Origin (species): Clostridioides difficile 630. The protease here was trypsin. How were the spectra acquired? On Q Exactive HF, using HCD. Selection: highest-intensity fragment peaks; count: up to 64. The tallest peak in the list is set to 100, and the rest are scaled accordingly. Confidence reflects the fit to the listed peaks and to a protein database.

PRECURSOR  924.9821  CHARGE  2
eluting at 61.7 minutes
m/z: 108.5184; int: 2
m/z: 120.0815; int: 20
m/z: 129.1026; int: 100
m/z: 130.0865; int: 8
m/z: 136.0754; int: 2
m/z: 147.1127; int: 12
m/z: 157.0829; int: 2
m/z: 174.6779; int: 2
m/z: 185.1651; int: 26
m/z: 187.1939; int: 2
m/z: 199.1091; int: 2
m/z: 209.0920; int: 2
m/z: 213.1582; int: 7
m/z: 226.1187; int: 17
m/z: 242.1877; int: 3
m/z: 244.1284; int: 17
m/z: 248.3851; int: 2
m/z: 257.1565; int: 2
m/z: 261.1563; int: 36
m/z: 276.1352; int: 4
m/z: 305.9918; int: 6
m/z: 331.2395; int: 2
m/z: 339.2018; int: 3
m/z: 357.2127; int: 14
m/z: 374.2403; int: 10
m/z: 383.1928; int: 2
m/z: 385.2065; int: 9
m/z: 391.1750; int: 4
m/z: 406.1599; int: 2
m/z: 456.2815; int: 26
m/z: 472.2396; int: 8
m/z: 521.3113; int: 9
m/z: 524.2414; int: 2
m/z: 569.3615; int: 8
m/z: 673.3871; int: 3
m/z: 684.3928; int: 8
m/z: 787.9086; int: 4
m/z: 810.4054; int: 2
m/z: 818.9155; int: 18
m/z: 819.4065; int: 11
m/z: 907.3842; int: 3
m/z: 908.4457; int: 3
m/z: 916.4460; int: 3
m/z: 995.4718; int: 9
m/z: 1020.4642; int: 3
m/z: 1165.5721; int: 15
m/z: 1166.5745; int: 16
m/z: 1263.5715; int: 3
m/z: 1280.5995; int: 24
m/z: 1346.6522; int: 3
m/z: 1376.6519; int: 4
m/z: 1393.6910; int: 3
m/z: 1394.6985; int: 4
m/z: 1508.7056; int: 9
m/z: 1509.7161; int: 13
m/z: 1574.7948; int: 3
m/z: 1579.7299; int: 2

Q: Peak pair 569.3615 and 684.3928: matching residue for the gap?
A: Observed 115.0313, residue mass 115.0269, matched to asparagine (N) with deamidation.

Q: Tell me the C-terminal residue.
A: Lysine (K)

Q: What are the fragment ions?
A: y1 +K = 147.1127; y2 +N = 261.1563; y3 +I = 374.2403; y4 +F = 521.3113; y7 +EEE = 908.4457; y8 +S = 995.4718; y10 +GL = 1165.5721; y11 +N[Deamidated] = 1280.5995; y12 +L = 1393.6910; y13 +D = 1508.7056; y14^2 +K = 818.9155; b2 +VI = 213.1582; b4 +KD = 456.2815; b5 +L = 569.3615; b6 +N[Deamidated] = 684.3928; y1-18 = 129.1026; y1-17 = 130.0865; y2-17 = 244.1284; y3-17 = 357.2127; y11-17 = 1263.5715; y12-17 = 1376.6519; y14-17^2 = 810.4054; a2 = 185.1651; internal IK = 242.1877; internal EEF = 406.1599; internal KDLN[Deamidated] = 472.2396; Imm-F = 120.0815; y10 M+1 = 1166.5745; y12 M+1 = 1394.6985; y13 M+1 = 1509.7161

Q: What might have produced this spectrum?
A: {"VIKDLN[Deamidated]GLSEEEFINK": "99%"}

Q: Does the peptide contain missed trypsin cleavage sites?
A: n = 1; after K3.

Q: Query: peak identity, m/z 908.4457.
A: The signal at m/z 908.4457 corresponds to y7, namely the last 7 residues (EEEFINK), charge 1+.